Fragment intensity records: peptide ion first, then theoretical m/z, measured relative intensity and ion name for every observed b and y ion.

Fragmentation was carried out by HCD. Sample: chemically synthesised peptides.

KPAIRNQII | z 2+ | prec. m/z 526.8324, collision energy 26
• 132.102|3 <y1>
• 226.155|9 <b2>
• 245.186|4 <y2>
• 297.192|2 <b3>
• 404.743|13 <b7++>
• 410.276|3 <b4>
• 461.285|81 <b8++>
• 462.785|62 <y8++>
• 566.377|2 <b5>
• 643.389|6 <y5>
• 756.473|9 <y6>
• 808.479|4 <b7>
• 827.510|29 <y7>
• 921.563|2 <b8>
• 924.562|100 <y8>

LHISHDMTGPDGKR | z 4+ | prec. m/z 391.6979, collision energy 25
• 152.111|2 <y2++>
• 175.119|14 <y1>
• 180.621|100 <y3++>
• 251.150|38 <b2>
• 286.661|16 <y5++>
• 294.666|7 <b5++>
• 303.214|3 <y2>
• 315.172|14 <y6++>
• 326.155|1 <y9+++>
• 352.180|20 <b6++>
• 360.235|20 <y3>
• 364.234|5 <b3>
• 365.696|19 <y7++>
• 371.842|10 <y10+++>
• 400.852|15 <y11+++>
• 417.700|4 <b7++>
• 431.216|9 <y8++>
• 438.547|32 <y12+++>
• 451.266|2 <b4>
• 463.891|1 <b13+++>
• 468.224|4 <b8++>
• 475.262|16 <y4>
• 484.233|26 <y13+++>
• 488.729|16 <y9++>
• 496.735|18 <b9++>
• 545.261|1 <b10++>
• 557.259|6 <y10++>
• 572.315|12 <y5>
• 588.325|1 <b5>
• 600.775|12 <y11++>
• 602.774|11 <b11++>
• 629.337|15 <y6>
• 657.317|2 <y12++>
• 703.352|4 <b6>
• 730.384|10 <y7>
• 834.393|2 <b7>
• 861.425|1 <y8>
• 935.440|1 <b8>
• 976.452|1 <y9>
• 992.462|2 <b9>

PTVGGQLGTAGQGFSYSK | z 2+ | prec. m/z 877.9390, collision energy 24
• 147.113|13 <y1>
• 199.108|39 <b2>
• 234.145|36 <y2>
• 298.176|19 <b3>
• 355.198|15 <b4>
• 397.208|20 <y3>
• 412.219|5 <b5>
• 484.240|35 <y4>
• 523.251|9 <y10++>
• 540.278|34 <b6>
• 631.309|9 <y5>
• 653.362|48 <b7>
• 688.330|34 <y6>
• 700.844|2 <y14++>
• 710.383|9 <b8>
• 729.355|3 <y15++>
• 778.889|29 <y16++>
• 811.431|12 <b9>
• 816.389|9 <y7>
• 829.413|8 <y17++>
• 873.410|51 <y8>
• 882.468|14 <b10>
• 939.489|4 <b11>
• 944.447|33 <y9>
• 1045.495|18 <y10>
• 1067.548|10 <b12>
• 1102.516|100 <y11>
• 1124.569|4 <b13>
• 1215.600|44 <y12>
• 1271.638|8 <b14>
• 1343.659|7 <y13>
• 1358.670|7 <b15>
• 1400.680|18 <y14>
• 1457.702|40 <y15>
• 1556.770|11 <y16>

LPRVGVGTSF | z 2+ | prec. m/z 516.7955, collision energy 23
• 166.086|73 <y1>
• 211.144|4 <b2>
• 253.118|100 <y2>
• 311.705|1 <b6++>
• 354.166|8 <y3>
• 367.245|8 <b3>
• 390.740|14 <b8++>
• 411.187|9 <y4>
• 434.256|50 <b9++>
• 460.253|59 <y9++>
• 466.314|8 <b4>
• 510.256|4 <y5>
• 523.335|6 <b5>
• 567.277|5 <y6>
• 622.404|38 <b6>
• 666.346|8 <y7>
• 679.425|20 <b7>
• 780.473|100 <b8>
• 822.447|12 <y8>
• 867.505|55 <b9>
• 919.500|21 <y9>

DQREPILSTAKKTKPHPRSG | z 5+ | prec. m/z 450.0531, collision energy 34
• 163.071|6 <y2>
• 200.601|3 <b3++>
• 244.093|8 <b2>
• 265.122|15 <b4++>
• 277.146|5 <y5++>
• 313.648|21 <b5++>
• 325.672|18 <y6++>
• 379.228|5 <y10+++>
• 400.194|11 <b3>
• 402.907|7 <y11+++>
• 416.225|48 <y4>
• 436.590|25 <y12+++>
• 440.243|10 <y8++>
• 465.600|79 <y13+++>
• 490.275|14 <b13+++>
• 503.295|100 <y14+++>
• 504.291|42 <y9++>
• 529.237|33 <b4>
• 540.990|10 <y15+++>
• 553.284|20 <y5>
• 568.338|18 <y10++>
• 603.857|18 <y11++>
• 616.355|7 <y17+++>
• 626.289|13 <b5>
• 650.337|29 <y6>
• 654.381|19 <y12++>
• 697.897|30 <y13++>
• 739.373|5 <b6>
• 754.439|13 <y14++>
• 879.480|8 <y8>

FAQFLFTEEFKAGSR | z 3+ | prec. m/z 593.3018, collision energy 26
• 175.119|1 <y1>
• 219.113|24 <b2>
• 319.172|5 <y3>
• 333.190|5 <y6++>
• 347.171|23 <b3>
• 390.210|8 <y4>
• 397.711|1 <y7++>
• 462.233|3 <y8++>
• 494.240|6 <b4>
• 512.757|19 <y9++>
• 518.305|3 <y5>
• 586.291|64 <y10++>
• 607.324|5 <b5>
• 642.833|59 <y11++>
• 665.373|5 <y6>
• 716.367|100 <y12++>
• 780.396|60 <y13++>
• 794.416|4 <y7>
• 815.915|29 <y14++>
• 923.458|6 <y8>
• 1024.506|7 <y9>
• 1171.574|7 <y10>
• 1284.658|1 <y11>

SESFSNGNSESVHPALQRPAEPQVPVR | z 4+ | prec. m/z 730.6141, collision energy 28
• 175.119|11 <y1>
• 217.082|31 <b2>
• 304.114|18 <b3>
• 519.967|4 <y14+++>
• 627.687|4 <y17+++>
• 638.860|3 <y11++>
• 695.402|10 <y12++>
• 695.420|10 <y6>
• 699.711|5 <y19+++>
• 737.726|5 <y20+++>
• 756.733|47 <y21+++>
• 779.447|100 <y14++>
• 794.747|32 <y22+++>
• 823.758|77 <y23+++>
• 847.976|38 <y15++>
• 872.781|16 <y24+++>
• 897.510|8 <y16++>
• 901.791|33 <y25+++>
• 941.026|25 <y17++>
• 992.552|4 <y9>
• 1005.548|15 <y18++>
• 1049.064|12 <y19++>
• 1134.596|12 <y21++>
• 1235.133|4 <y23++>